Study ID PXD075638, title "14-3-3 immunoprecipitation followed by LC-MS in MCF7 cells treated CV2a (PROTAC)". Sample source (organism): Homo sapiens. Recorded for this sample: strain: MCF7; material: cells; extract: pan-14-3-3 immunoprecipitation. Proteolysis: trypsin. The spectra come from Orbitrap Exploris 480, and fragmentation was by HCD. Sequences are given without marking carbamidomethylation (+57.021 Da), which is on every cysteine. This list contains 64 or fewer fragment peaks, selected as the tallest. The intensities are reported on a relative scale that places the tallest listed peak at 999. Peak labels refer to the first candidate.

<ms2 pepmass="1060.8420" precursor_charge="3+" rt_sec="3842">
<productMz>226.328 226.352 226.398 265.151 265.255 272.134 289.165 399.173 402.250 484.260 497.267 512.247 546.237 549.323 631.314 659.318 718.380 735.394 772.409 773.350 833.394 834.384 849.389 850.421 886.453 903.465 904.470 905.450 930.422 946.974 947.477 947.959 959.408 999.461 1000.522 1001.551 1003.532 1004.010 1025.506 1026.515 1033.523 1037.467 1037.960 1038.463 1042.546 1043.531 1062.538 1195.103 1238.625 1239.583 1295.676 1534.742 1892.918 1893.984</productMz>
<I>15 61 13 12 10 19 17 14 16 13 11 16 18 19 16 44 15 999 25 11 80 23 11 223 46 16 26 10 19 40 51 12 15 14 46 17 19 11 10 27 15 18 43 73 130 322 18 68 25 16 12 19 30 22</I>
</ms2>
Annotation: y16 1892.918; y16++ 946.974; y17++ +L 1003.532; y21++ 1195.103; y22++ +S 1238.625; y14-NH3++ 833.394; y16++ isotope 947.477
Possible peptides:
  TSENCLSPSAQLPLGQSFVQSHFQAQYR, about even, 60%
  something unlisted, about even, 40%